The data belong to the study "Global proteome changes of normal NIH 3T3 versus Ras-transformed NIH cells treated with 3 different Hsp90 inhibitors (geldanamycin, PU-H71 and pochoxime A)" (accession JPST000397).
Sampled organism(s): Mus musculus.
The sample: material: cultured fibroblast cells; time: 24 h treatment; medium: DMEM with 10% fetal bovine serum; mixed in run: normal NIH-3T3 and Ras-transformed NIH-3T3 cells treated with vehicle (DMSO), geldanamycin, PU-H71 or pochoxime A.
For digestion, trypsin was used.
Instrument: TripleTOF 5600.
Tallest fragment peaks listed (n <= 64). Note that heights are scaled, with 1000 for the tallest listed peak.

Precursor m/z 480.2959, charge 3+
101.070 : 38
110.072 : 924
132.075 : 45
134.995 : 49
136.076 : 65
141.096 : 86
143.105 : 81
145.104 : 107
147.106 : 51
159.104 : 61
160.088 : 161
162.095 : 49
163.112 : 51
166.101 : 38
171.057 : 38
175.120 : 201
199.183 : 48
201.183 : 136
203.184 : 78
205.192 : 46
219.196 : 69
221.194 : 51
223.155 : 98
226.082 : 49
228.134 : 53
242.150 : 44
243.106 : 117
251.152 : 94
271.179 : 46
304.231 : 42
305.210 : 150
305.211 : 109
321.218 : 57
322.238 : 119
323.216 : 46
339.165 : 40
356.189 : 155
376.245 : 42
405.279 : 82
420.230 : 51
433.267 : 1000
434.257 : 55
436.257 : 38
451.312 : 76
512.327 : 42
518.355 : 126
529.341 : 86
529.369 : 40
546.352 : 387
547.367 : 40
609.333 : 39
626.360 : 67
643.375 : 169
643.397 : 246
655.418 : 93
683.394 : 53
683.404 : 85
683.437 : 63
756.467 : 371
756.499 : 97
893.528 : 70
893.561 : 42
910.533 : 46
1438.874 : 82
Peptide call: [iTRAQ8plex]-QLHLNQLIR (confidence 0.99)
Mods: an iTRAQ 8-plex tag on the N-terminus | Chemical formula: C57[13C]7H111N20[15N]O16 | Error: -4.5 ppm | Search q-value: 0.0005 | Source protein: DNA replication licensing factor MCM2 (Mcm2, P97310) | Position in protein: 299-307 | Protein's organism: Mus musculus | Neutral mass: 1437.866 Da
Fragment matches: 101.070 -> imm. Q; 110.072 -> imm. H; 175.120 -> y1; 228.134 -> internal-LN; 242.150 -> internal-QL; 243.106 -> internal-NQ; 271.179 -> y2-NH3; 305.210 -> whole tag; 356.189 -> internal-LNQ; 405.279 -> a1; 433.267 -> b1; 518.355 -> a2; 529.341 -> y4; 546.352 -> b2; 626.360 -> y5-NH3; 643.375 -> y5; 655.418 -> a3; 683.404 -> b3; 756.467 -> y6; 893.528 -> y7; 910.533 -> b5; 1438.874 -> p